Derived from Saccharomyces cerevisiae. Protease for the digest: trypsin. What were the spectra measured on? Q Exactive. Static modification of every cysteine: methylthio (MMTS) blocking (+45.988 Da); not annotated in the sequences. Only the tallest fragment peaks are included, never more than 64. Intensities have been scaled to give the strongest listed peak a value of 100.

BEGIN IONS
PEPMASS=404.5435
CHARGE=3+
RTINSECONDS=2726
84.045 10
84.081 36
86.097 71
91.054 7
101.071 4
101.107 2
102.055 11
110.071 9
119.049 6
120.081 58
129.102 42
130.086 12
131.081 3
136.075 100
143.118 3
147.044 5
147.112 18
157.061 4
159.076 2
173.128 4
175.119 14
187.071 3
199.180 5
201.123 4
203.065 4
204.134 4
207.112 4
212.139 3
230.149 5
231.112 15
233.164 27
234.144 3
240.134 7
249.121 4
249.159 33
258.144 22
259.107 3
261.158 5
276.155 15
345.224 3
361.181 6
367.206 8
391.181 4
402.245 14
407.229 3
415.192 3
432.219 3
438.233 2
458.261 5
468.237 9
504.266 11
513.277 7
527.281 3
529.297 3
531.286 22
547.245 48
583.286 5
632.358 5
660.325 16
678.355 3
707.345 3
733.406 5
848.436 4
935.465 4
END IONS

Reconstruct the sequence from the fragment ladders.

Precursor record: m/z 404.5435 | charge 3+ | neutral mass 1210.609 Da.

With water plus a proton (19.018) as the starting point, the y ladder from the C-terminus reads:
y1 147.112: +128.094 = K
y2 276.155: +129.043 = E
y3 391.181: +115.026 = D
y4 504.266: +113.085 = L/I
y5 632.358: +128.092 = K
y6 733.406: +101.048 = T
y7 848.436: +115.030 = D
y8 935.465: +87.029 = S
From the last y ion to the intact peptide (MH+): 276.15 = a gap that could be L/I + Y

These singly charged ions give only part of the sequence: (276.15 Da)SDTKLDEK. I and L are not distinguished.

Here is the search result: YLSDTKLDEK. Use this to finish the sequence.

- YL: calculated 276.147, observed 276.15
Peptide mass: 1210.608 Da (calculated).

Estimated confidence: almost certain, 99%
Annotation: 84.045 Imm-E-H2O, 84.081 Imm-K-NH3, 86.097 Imm-L/I, 101.107 Imm-K, 102.055 Imm-E, 129.102 y1-H2O, 130.086 y1-NH3, 136.075 Imm-Y, 147.112 y1, 173.128 int(LS-CO), 201.123 int(LS), 203.065 int(SD), 212.139 int(TK-H2O), 230.149 int(TK), 249.159 a2, 258.144 y2-H2O, 276.155 y2, 367.206 y6++, 391.181 y3, 458.261 int(DTKL), 468.237 y8++, 504.266 y4, 632.358 y5, 733.406 y6, 848.436 y7, 935.465 y8